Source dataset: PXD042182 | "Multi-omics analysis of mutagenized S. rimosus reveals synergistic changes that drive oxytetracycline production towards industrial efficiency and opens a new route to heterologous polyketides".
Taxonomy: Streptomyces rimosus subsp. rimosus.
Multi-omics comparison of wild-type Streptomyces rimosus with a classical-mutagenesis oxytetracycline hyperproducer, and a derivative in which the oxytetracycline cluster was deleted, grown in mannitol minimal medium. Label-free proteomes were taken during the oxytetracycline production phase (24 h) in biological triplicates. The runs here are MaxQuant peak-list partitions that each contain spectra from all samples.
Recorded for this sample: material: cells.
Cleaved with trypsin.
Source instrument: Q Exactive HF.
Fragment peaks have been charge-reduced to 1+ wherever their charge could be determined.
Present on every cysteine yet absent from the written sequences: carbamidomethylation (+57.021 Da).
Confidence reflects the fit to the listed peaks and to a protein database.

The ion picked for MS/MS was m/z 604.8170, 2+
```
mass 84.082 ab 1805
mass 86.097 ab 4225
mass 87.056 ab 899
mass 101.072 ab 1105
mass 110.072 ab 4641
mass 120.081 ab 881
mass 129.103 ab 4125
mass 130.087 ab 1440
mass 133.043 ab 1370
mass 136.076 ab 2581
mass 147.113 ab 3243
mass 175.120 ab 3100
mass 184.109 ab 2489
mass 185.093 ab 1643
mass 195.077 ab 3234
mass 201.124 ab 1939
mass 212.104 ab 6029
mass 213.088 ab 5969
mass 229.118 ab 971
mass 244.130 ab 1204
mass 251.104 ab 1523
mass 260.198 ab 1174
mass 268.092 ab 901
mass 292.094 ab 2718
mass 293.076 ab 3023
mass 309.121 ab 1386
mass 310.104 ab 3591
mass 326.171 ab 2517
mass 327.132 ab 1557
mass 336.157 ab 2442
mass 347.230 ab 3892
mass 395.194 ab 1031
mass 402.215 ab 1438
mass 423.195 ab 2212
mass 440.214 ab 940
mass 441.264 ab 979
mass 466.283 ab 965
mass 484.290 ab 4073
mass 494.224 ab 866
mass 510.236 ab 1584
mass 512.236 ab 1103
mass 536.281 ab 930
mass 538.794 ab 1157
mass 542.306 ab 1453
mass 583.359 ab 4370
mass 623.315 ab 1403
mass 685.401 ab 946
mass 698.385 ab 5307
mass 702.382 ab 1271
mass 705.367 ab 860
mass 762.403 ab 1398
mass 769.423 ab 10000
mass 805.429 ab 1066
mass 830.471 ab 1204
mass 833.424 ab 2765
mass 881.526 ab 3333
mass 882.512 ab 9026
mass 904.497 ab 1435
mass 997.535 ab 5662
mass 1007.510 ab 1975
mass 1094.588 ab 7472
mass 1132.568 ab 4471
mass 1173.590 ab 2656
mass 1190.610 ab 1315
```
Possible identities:
1) NPDLADVHSLK, very high, 99%
Modifications: none | Formula: C52H85N15O18 | Calculated monoisotopic mass: 1207.6197 Da | Matched intensity: 66% | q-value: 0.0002 | Organism: Streptomyces rimosus | Residues whose order the peaks leave open: none
Annotation:
- 84.082: imm(K-NH3)
- 86.097: imm(L/I)
- 87.056: a1
- 110.072: imm(H)
- 129.103: y1-H2O
- 130.087: y1-NH3
- 147.113: y1
- 184.109: a2
- 185.093: int. PD-CO
- 195.077: b2-NH3
- 201.124: int. SL
- 212.104: b2
- 213.088: int. PD
- 229.118: int. DL
- 260.198: y2
- 309.121: b3-H2O
- 310.104: b3-NH3
- 326.171: int. PDL
- 327.132: b3
- 347.230: y3
- 440.214: b4
- 466.283: y4-H2O
- 484.290: y4
- 494.224: b5-NH3
- 512.236: int. PDLAD
- 538.794: y10-H2O^2
- 583.359: y5
- 698.385: y6
- 769.423: y7
- 882.512: y8
- 997.535: y9
- 1094.588: y10